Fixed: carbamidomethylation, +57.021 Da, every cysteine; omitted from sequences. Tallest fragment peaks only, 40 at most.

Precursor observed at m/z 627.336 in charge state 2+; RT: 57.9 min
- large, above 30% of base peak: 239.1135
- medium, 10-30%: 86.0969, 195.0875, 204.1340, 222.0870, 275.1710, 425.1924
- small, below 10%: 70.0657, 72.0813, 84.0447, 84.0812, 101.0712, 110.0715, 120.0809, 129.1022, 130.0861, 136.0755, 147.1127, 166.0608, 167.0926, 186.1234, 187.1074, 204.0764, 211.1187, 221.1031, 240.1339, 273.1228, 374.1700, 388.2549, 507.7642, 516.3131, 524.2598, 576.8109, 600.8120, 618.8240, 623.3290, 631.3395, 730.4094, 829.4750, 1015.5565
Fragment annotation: 147.1127 -> y1; 204.1340 -> y2; 275.1710 -> y3; 388.2549 -> y4; 516.3131 -> y5; 631.3395 -> y6; 730.4094 -> y7; 829.4750 -> y8; 1015.5565 -> y9; 576.8109 -> y10++; 239.1135 -> b2; 425.1924 -> b3; 524.2598 -> b4; 623.3290 -> b5; 129.1022 -> y1-H2O; 130.0861 -> y1-NH3; 186.1234 -> y2-H2O; 187.1074 -> y2-NH3; 221.1031 -> b2-H2O; 211.1187 -> a2; 618.8240 -> p-NH3++; 72.0813 -> imm(V); 84.0447 -> imm(Q-NH3); 84.0812 -> imm(K-NH3); 86.0969 -> imm(L/I); 101.0712 -> imm(Q); 110.0715 -> imm(H)
Sequences that fit:
  THWVVDQIAGK (confidence 99%)
PTMs: none
Intensity explained: 76%
Bonds covered: 10 of 10
Protein: F-actin capping protein (CNAG_03967, J9VGG0)
Taxon: Cryptococcus neoformans
Residues the ladder does not order: none

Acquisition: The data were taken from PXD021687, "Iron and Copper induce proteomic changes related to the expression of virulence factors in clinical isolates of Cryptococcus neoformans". The sample is from Cryptococcus neoformans VNI. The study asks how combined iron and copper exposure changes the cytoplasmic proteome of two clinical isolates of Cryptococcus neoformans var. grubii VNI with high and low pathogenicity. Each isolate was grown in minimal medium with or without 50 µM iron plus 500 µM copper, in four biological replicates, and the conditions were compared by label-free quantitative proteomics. Sample details: strain: clinical isolate 2807 (VNI); material: cytoplasmic protein extract of yeast cells; medium: minimal medium. Peptides were generated by digestion with trypsin. Tandem mass spectra were obtained on Q Exactive HF.